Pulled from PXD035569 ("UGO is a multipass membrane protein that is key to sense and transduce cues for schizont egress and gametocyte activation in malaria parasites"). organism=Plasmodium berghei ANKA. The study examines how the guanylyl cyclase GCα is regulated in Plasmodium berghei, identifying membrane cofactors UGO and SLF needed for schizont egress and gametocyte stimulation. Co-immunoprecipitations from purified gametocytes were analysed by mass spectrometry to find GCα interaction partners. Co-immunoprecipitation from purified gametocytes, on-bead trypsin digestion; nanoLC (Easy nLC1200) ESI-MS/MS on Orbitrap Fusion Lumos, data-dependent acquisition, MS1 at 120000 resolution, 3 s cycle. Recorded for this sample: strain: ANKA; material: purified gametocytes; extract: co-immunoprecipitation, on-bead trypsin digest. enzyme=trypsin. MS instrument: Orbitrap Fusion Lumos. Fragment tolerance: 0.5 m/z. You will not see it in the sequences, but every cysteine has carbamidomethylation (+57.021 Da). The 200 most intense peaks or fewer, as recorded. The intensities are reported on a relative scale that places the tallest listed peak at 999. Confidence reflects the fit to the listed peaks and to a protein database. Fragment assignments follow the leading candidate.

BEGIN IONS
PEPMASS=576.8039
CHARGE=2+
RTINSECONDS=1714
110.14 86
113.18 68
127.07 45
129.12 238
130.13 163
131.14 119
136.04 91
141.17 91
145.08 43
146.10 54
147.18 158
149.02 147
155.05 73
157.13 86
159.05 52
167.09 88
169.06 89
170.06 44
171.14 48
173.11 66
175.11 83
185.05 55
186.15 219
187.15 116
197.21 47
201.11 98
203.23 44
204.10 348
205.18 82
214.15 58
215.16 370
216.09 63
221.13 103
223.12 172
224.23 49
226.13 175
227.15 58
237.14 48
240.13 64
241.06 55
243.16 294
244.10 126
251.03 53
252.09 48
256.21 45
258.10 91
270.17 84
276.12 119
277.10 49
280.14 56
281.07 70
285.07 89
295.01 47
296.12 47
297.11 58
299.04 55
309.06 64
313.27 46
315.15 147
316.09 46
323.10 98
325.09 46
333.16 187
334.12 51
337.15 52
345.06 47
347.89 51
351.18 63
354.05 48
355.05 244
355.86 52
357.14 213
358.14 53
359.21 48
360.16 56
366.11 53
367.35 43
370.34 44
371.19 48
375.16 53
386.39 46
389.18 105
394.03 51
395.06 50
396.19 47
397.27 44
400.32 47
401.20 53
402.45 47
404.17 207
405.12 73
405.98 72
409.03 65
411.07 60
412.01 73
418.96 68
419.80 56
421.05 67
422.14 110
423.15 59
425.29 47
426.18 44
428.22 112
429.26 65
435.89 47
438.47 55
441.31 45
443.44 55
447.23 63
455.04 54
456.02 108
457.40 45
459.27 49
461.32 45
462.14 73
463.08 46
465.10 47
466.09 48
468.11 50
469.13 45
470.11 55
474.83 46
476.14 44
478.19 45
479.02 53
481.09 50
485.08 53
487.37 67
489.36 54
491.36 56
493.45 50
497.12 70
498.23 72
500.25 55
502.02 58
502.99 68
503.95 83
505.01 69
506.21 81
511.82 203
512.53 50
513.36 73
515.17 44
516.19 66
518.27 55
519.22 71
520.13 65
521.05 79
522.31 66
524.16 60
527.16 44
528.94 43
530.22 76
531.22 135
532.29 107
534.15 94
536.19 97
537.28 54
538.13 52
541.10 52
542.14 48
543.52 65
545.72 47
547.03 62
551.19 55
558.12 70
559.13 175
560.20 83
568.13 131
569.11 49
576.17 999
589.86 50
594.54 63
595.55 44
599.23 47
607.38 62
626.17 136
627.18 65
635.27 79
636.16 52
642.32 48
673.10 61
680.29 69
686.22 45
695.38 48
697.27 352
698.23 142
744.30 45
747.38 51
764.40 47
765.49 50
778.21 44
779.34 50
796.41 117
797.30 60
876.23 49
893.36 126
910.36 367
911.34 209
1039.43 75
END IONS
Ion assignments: 215.16 = a2, 910.36 = y8, 697.27 = y6, 243.16 = b2, 129.12 = y1-H2O, 357.14 = b3, 911.34 = y8 isotope, 147.18 = y1, 698.23 = y6 isotope, 626.17 = y5, 568.13 = precursor-H2O²⁺, 276.12 = y2, 796.41 = y7, 1039.43 = y9, 627.18 = y5 isotope, 797.30 = y7 isotope, 375.16 = y3, 527.16 = b5, 778.21 = b7
Proposed sequence: LENVANHVEK 0.99
Chemical formula: C49H81N15O17; Precursor error: -0.2 ppm; Backbone bonds with an ion: 8 of 9; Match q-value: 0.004; Protein: guanylate cyclase (PBANKA_0910300, A0A509ALT1); Position in protein: 1623-1632; Taxon: Plasmodium berghei; Neutral mass: 1151.593 Da; Order taken from the database: N6-H7